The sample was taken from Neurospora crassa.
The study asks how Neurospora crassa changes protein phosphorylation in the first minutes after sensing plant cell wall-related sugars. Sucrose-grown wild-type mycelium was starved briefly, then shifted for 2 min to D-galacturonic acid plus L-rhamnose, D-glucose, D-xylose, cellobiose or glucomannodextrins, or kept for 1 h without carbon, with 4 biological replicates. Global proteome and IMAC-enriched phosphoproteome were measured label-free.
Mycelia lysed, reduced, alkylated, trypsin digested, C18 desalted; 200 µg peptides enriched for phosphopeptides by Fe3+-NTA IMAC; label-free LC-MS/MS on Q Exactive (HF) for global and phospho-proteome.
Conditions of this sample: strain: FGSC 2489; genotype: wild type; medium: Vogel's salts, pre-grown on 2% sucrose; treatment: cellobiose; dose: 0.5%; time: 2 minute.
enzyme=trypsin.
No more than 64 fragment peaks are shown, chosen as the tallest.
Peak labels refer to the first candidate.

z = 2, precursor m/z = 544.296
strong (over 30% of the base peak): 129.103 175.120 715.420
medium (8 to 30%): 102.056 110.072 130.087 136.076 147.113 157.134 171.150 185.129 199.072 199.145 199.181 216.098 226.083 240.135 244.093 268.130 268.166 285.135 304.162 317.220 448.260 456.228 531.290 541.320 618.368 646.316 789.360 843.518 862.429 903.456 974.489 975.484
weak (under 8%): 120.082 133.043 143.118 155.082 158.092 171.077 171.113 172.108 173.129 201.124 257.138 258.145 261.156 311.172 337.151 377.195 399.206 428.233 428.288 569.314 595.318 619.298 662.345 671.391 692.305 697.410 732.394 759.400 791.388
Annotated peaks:
a2 157.134
y1-NH3 158.092
y1 175.120
b2 185.129
b4-H2O 311.172
y4 531.290
y5 646.316
y6 759.400
y8 903.456
y9 974.489
y9 iso1 975.484
Rank 1: LAGSIDQIDR
Probability: 0.90
Calculated mass: 1086.5669 Da
Matched intensity: 18%
Organism: Neurospora crassa
Order taken from the database: G3-S4, Q7-D9